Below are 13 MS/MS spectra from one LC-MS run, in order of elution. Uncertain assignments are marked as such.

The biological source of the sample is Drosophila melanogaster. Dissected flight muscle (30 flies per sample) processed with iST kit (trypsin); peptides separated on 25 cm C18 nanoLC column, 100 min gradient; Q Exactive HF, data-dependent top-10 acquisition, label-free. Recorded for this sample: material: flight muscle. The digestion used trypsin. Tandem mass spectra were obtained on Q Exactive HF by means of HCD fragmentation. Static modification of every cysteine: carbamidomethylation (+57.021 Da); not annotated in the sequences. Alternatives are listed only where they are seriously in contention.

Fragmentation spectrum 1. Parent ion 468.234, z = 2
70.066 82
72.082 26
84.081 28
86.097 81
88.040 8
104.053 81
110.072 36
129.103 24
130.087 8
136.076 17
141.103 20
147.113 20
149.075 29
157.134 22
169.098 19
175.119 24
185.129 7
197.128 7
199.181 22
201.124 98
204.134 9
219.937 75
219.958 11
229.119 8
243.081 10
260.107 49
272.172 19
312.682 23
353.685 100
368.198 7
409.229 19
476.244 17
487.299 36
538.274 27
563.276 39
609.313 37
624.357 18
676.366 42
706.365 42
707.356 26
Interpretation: MQISGAGSGK
Estimated probability: 0.99
Molecular formula: C37H66N12O14S
Calculated mass: 934.4542 Da
Explained intensity: 32%
Bonds covered: 5 of 9
Taxon: Drosophila melanogaster
Order not fixed by the main ion series: M1-Q2, G5-S8
Peak identities:
  84.08 imm(K-NH3)
  86.10 imm(L/I)
  104.05 imm(M)
  129.10 y1-H2O
  130.09 y1-NH3
  147.11 y1
  204.13 y2
  243.08 b2-NH3
  260.11 b2
  476.24 y6
  563.28 y7
  676.37 y8

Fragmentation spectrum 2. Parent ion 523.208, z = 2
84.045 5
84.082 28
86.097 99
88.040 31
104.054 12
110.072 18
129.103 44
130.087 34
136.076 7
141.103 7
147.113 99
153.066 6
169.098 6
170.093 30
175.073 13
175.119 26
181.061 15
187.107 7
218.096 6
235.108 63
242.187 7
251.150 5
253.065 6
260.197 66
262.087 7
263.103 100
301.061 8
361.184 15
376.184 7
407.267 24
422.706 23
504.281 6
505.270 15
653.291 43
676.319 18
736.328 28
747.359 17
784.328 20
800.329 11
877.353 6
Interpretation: NM[Oxidation]MEYGER
Estimated probability: 0.75
Other candidates: NMM[Oxidation]EYGER (0.15)
Too few site-determining ions to place the modification firmly.
Taxon: Drosophila melanogaster
Peak identities for the first candidate:
  84.05 imm(E-H2O)
  104.05 imm(M)
  136.08 imm(Y)
  175.12 y1
  262.09 b2
  361.18 y3
  653.29 y5
  784.33 y6

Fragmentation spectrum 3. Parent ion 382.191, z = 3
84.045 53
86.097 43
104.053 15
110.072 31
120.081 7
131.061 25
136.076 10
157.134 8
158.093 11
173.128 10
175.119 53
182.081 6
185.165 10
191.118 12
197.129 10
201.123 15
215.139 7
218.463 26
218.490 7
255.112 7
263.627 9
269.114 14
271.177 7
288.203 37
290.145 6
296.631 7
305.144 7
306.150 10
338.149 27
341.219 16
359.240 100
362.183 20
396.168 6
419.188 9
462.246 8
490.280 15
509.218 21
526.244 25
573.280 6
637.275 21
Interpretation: EIHM[Oxidation]QMALR
Estimated probability: 0.99
Molecular formula: C47H81N15O14S2
Calculated mass: 1143.5529 Da
Explained intensity: 63%
Bonds covered: 4 of 8
Taxon: Drosophila melanogaster
Order not fixed by the main ion series: E1-Q5
Peak identities:
  84.05 imm(E-H2O)
  86.10 imm(L/I)
  104.05 imm(M)
  110.07 imm(H)
  158.09 y1-NH3
  175.12 y1
  215.14 a2
  255.11 b4-H2O^2+
  271.18 y2-NH3
  288.20 y2
  359.24 y3
  362.18 b3-H2O
  490.28 y4
  509.22 b4-H2O
  526.24 internal IHM[Oxidation]Q
  637.28 b5-H2O

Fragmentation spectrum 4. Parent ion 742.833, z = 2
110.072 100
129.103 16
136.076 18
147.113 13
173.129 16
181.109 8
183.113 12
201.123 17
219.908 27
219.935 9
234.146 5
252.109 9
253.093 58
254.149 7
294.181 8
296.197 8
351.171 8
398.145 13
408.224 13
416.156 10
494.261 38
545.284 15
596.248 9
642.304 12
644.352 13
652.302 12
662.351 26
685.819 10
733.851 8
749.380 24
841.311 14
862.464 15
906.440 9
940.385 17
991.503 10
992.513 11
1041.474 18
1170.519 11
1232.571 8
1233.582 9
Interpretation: HDYYFDVHNFK
Estimated probability: 0.99
Molecular formula: C71H89N17O19
Calculated mass: 1483.6521 Da
Explained intensity: 53%
Bonds covered: 8 of 10
Taxon: Drosophila melanogaster
Order not fixed by the main ion series: H1-D2, F5-D6
Peak identities:
  110.07 imm(H)
  129.10 y1-H2O
  136.08 imm(Y)
  147.11 y1
  252.11 internal HN
  253.09 b2
  294.18 y2
  398.15 b3-H2O
  408.22 y3
  416.16 b3
  545.28 y4
  596.25 b9^2+
  644.35 y5
  841.31 b6
  906.44 y7
  940.39 b7
  1232.57 y9
  1233.58 y9 13C

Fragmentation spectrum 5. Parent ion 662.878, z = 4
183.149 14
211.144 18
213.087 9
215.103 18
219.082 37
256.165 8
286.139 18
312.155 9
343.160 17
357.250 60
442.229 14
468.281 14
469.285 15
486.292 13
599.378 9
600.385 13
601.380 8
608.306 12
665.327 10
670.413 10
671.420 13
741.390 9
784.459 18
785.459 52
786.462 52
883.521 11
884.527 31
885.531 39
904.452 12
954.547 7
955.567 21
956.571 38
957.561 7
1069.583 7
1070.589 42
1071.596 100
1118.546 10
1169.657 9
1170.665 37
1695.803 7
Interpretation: RDLLEPYPALRGVVDAVNALEPIK
Estimated probability: 0.90
Molecular formula: C120H198N32O35
Calculated mass: 2647.4697 Da
Explained intensity: 17%
Bonds covered: 8 of 23
Taxon: Drosophila melanogaster
Order not fixed by the main ion series: R1-V14, P22-K24
Peak identities:
  357.25 y3
  468.28 y4-H2O
  486.29 y4
  599.38 y5
  670.41 y6
  784.46 y7
  883.52 y8
  954.55 y9
  1069.58 y10

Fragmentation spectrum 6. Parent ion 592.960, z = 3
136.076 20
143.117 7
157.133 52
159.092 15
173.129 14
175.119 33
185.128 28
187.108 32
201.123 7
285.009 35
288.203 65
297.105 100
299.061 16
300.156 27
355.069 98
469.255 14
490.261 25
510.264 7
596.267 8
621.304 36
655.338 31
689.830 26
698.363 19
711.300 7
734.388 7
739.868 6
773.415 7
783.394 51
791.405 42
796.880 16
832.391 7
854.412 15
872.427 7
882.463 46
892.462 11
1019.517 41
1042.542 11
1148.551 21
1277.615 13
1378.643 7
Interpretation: LADVTEEHVQWFFR
Estimated probability: 0.99
Molecular formula: C83H117N21O23
Calculated mass: 1775.8631 Da
Explained intensity: 44%
Bonds covered: 12 of 13
Taxon: Drosophila melanogaster
Order not fixed by the main ion series: none
Peak identities:
  157.13 a2
  159.09 imm(W)
  173.13 internal VT-CO
  175.12 y1
  185.13 b2
  201.12 internal VT
  300.16 b3
  469.26 y3
  510.26 y7^2+
  655.34 y4
  689.83 y10^2+
  783.39 y5
  796.88 y12^2+
  832.39 y13^2+
  882.46 y6
  1019.52 y7
  1148.55 y8
  1277.62 y9
  1378.64 y10
Likely also present: GYGHIGISSLGLMSDIR, 3+, precursor 592.64. Ions: y2 288.20, y4 490.26, y5 621.30, b7 698.36, y6 734.39, y7 791.41, b9 872.43

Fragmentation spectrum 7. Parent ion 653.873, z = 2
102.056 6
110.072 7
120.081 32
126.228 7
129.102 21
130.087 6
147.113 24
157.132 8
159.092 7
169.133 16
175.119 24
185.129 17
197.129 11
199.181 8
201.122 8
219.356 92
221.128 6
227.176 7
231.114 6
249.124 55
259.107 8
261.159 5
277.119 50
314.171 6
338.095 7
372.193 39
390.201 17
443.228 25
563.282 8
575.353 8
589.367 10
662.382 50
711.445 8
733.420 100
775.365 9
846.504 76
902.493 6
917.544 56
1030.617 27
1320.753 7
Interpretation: EFLALASSSLLR
Estimated probability: 0.99
Molecular formula: C59H99N15O18
Calculated mass: 1305.7293 Da
Explained intensity: 70%
Bonds covered: 7 of 11
Taxon: Drosophila melanogaster
Order not fixed by the main ion series: E1-F2, S8-L11
Peak identities:
  102.06 a1
  120.08 imm(F)
  157.13 internal LA-CO
  175.12 y1
  185.13 internal LA
  199.18 internal LL-CO
  201.12 internal SL
  227.18 internal LL
  249.12 a2
  259.11 b2-H2O
  261.16 internal FL
  277.12 b2
  372.19 b3-H2O
  390.20 b3
  443.23 b4-H2O
  575.35 y5
  662.38 y6
  733.42 y7
  846.50 y8
  917.54 y9
  1030.62 y10

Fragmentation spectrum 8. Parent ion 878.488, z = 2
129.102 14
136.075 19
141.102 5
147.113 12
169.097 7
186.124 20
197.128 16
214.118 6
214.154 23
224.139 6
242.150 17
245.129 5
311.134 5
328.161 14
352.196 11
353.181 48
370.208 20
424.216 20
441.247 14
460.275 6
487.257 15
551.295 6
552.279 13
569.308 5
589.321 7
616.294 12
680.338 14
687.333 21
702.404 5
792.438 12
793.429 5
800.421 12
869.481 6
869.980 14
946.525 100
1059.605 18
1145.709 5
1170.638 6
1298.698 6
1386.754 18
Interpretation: QLQAQQIPFLEEAIK
Estimated probability: 0.99
Molecular formula: C80H130N20O24
Calculated mass: 1754.9567 Da
Explained intensity: 84%
Bonds covered: 10 of 14
Taxon: Drosophila melanogaster
Order not fixed by the main ion series: Q1-L2, P8-F9, E12-I14
Peak identities:
  129.10 y1-H2O
  147.11 y1
  214.15 a2
  224.14 b2-H2O
  242.15 b2
  245.13 internal PF
  328.16 internal QAQ
  352.20 b3-H2O
  353.18 b3-NH3
  370.21 b3
  424.22 b4-NH3
  441.25 b4
  460.28 y4
  487.26 internal PFLE
  551.30 b5-H2O
  552.28 b5-NH3
  569.31 b5
  589.32 y5
  616.29 internal PFLEE
  680.34 b6-NH3
  687.33 internal PFLEEA
  702.40 y6
  792.44 b7-H2O
  793.43 b7-NH3
  869.48 p-H2O^2+
  869.98 p-NH3^2+
  946.53 y8
  1059.61 y9
  1170.64 y10-NH3
  1298.70 y11-NH3
  1386.75 y12

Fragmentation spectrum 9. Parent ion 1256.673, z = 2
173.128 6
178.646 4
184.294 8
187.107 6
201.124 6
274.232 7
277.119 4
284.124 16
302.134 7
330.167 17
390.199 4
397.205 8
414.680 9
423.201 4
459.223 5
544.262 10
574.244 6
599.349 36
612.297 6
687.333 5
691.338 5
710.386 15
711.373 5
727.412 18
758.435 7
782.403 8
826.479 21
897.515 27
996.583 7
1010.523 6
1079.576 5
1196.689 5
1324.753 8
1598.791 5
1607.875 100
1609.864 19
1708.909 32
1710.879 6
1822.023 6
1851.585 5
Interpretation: DVSIEFLTPADQSLVAVQGPQVAK
Estimated probability: 0.99
Molecular formula: C112H182N28O37
Calculated mass: 2511.3221 Da
Explained intensity: 76%
Bonds covered: 12 of 23
Taxon: Drosophila melanogaster
Order not fixed by the main ion series: D1-S3, I4-E5, P9-D11, S13-L14, G19-K24
Peak identities:
  187.11 a2
  201.12 y2-NH3
  277.12 internal EF
  284.12 b3-H2O
  302.13 b3
  330.17 internal SIE
  390.20 internal IEF
  397.21 b4-H2O
  544.26 b5
  599.35 y6
  612.30 internal PADQSL
  691.34 b6
  710.39 y7-NH3
  727.41 y7
  826.48 y8
  897.52 y9
  996.58 y10
  1196.69 y12
  1324.75 y13
  1598.79 b15-NH3
  1607.88 y16
  1708.91 y17
  1822.02 y18

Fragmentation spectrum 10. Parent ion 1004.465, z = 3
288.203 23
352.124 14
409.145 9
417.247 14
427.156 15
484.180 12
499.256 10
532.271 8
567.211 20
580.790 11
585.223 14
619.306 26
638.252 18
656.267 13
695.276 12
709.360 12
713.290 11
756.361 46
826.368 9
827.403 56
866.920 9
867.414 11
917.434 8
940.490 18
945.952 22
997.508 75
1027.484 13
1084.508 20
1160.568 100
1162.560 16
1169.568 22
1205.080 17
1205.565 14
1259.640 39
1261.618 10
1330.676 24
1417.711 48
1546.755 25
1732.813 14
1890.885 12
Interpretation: EGGSGGGTAGLNYGTWESAVYGLAHSDELR
Estimated probability: 0.99
Molecular formula: C129H191N37O47
Calculated mass: 3010.3693 Da
Explained intensity: 87%
Bonds covered: 20 of 29
Taxon: Drosophila melanogaster
Order not fixed by the main ion series: E1-T8, G10-L11, L29-R30
Peak identities:
  288.20 y2
  417.25 y3
  427.16 b6-H2O
  484.18 b7-H2O
  499.26 y9^2+
  532.27 y4
  580.79 y10^2+
  585.22 b8-H2O
  619.31 y5
  656.27 b9-H2O
  709.36 y13^2+
  713.29 b10-H2O
  756.36 y6
  826.37 b11-H2O
  827.40 y7
  866.92 y15^2+
  867.41 y15^2+ 13C
  917.43 y16^2+
  940.49 y8
  945.95 y17^2+
  997.51 y9
  1027.48 y18^2+
  1084.51 y19^2+
  1160.57 y10
  1169.57 y21^2+
  1205.08 y22^2+
  1259.64 y11
  1330.68 y12
  1417.71 y13
  1546.76 y14
  1732.81 y15
  1890.89 y17

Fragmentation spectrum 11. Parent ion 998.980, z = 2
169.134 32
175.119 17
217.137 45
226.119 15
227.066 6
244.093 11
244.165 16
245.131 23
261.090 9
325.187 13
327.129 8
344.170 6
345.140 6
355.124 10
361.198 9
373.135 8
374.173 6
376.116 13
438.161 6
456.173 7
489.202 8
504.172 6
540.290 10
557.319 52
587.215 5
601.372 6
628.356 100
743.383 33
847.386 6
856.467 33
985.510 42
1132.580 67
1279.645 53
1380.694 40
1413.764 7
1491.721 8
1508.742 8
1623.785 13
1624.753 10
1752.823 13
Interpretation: IMEDQTFFELDAPVWR
Estimated probability: 0.99
Molecular formula: C92H133N21O27S
Calculated mass: 1995.9400 Da
Explained intensity: 84%
Bonds covered: 13 of 15
Taxon: Drosophila melanogaster
Order not fixed by the main ion series: I1-M2, P13-V14
Peak identities:
  175.12 y1
  217.14 a2
  244.09 internal DQ
  245.13 b2
  261.09 internal ME
  327.13 internal DQT-H2O
  344.17 y2-NH3
  345.14 internal DQT
  355.12 internal EDQ-H2O
  361.20 y2
  373.14 internal EDQ
  374.17 b3
  376.12 internal MED
  489.20 b4
  504.17 internal MEDQ
  540.29 y4-NH3
  557.32 y4
  628.36 y5
  743.38 y6
  856.47 y7
  985.51 y8
  1132.58 y9
  1279.65 y10
  1380.69 y11
  1491.72 y12-NH3
  1508.74 y12
  1623.79 y13
  1752.82 y14

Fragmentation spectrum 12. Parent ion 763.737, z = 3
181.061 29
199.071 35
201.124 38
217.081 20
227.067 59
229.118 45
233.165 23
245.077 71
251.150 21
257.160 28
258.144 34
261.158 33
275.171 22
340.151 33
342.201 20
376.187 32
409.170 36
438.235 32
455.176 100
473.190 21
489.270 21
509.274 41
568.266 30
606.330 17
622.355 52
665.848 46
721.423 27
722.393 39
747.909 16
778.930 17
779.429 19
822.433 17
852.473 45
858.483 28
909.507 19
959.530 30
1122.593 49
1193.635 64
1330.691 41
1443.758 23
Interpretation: EDLDLFILHAYTHVLAYQK
Estimated probability: 0.99
Molecular formula: C108H161N25O30
Calculated mass: 2288.1841 Da
Explained intensity: 88%
Bonds covered: 14 of 18
Taxon: Drosophila melanogaster
Order not fixed by the main ion series: E1-D2, L3-D4, L8-H9, Q18-K19
Peak identities:
  201.12 internal DL-CO
  217.08 a2
  227.07 b2-H2O
  229.12 internal DL
  233.17 internal LF-CO
  245.08 b2
  251.15 internal LH
  257.16 y2-H2O
  258.14 y2-NH3
  261.16 internal LF
  275.17 y2
  340.15 b3-H2O
  342.20 internal LDL
  376.19 internal DLF
  438.24 y3
  455.18 b4-H2O
  473.19 b4
  489.27 internal LDLF
  509.27 y4
  568.27 b5-H2O
  622.36 y5
  665.85 b11^2+
  721.42 y6
  722.39 y12^2+
  778.93 y13^2+
  779.43 y13^2+ 13C
  852.47 y14^2+
  858.48 y7
  959.53 y8
  1122.59 y9
  1193.64 y10
  1330.69 b11
  1443.76 y12

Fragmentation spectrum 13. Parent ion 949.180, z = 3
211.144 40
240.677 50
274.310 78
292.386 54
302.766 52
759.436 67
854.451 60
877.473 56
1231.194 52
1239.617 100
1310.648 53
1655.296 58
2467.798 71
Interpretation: ITPAAEELSLLGVQLASQFLFHTGFR
Estimated probability: 0.60
Peak identities:
  854.45 y15^2+
  877.47 y7
  1239.62 y10
  1310.65 y11